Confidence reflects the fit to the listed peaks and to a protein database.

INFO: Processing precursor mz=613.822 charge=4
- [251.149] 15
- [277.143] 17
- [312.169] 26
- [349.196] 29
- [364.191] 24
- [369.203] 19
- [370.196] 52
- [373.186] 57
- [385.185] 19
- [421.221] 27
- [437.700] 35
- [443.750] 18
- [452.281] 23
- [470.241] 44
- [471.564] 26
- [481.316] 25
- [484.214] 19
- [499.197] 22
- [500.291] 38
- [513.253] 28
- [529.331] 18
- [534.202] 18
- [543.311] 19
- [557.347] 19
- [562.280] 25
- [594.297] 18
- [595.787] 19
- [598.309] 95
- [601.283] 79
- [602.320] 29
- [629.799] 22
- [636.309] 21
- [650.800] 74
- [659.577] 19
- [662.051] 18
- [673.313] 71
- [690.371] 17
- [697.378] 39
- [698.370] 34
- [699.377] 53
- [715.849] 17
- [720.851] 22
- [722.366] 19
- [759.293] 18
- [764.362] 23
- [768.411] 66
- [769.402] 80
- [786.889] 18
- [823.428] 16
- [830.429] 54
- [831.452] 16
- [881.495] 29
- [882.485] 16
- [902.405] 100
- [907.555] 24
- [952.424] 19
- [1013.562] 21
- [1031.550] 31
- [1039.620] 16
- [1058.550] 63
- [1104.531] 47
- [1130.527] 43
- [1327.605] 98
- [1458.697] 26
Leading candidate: HLQEAGHEVEAGSLLLAVQGTHR [confident]
PTMs: none
Chemical formula: C105H170N34O34
Calculated mass: 2451.2619 Da
Matched intensity: 38%
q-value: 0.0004
Precursor neutral mass: 2451.259 Da
Order not shown by the fragments: H1-L2, Q3-G6, H7-E8, V9-E10, G20-R23
Interpreted peaks:
m/z 470.241: y4
m/z 598.309: y5
m/z 697.378: y6
m/z 349.196: y6^2+
m/z 768.411: y7
m/z 881.495: y8
m/z 251.149: b2
m/z 636.309: b6
m/z 902.405: b8
m/z 1130.527: b10
m/z 601.283: b11^2+
m/z 629.799: b12^2+
m/z 673.313: b13^2+
m/z 1458.697: b14
m/z 831.452: y16-H2O^2+
m/z 1327.605: b13-H2O
m/z 720.851: b14-H2O^2+

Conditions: The biological material was derived from Mus musculus. Sample conditions: material: sperm from caudal epididymis; time: 8 weeks old; multiplexed genotypes: Tmem232 knockout and wild type. Enzymatic digestion was performed using trypsin. Mass spectrometer used: timsTOF Pro. The software merged each recognised isotope cluster into one peak at charge 1.